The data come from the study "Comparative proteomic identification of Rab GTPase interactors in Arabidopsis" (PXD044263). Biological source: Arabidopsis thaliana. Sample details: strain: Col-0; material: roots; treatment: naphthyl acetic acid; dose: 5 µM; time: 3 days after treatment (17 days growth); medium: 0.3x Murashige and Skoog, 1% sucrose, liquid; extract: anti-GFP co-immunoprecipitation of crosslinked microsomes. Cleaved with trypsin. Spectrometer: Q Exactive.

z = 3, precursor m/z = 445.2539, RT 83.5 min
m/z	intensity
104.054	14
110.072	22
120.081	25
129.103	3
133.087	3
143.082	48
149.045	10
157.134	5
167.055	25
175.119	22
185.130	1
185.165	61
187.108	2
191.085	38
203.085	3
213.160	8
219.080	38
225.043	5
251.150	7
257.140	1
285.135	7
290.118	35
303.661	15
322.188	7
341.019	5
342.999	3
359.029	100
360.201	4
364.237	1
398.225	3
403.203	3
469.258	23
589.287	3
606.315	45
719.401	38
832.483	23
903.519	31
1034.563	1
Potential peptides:
#1 IVSMALLHFFR 99%
Elemental formula: C64H100N16O13S | Matched intensity: 70% | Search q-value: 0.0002 | Measured neutral mass: 1332.740 Da
Explained peaks:
ion	m/z
a(2)	185.165
y(4)	606.315
internal-SM-CO	191.085
y(5)	719.401
internal-SM	219.080
internal-SMA	290.118
y(7)	903.519
imm. F	120.081
y(3)	469.258
y(6)	832.483
imm. H	110.072
y(1)	175.119
y(4) 2+	303.661
imm. M	104.054
b(2)	213.160
internal-HF	285.135
internal-LH	251.150
y(2)	322.188
internal-AL-CO	157.134
y(5) 2+	360.201
internal-SMAL	403.203
y(4)-NH3	589.287
internal-MA	203.085
internal-VS	187.108
internal-HF-CO	257.140
y(8)	1034.563
internal-AL	185.130
internal-LLH	364.237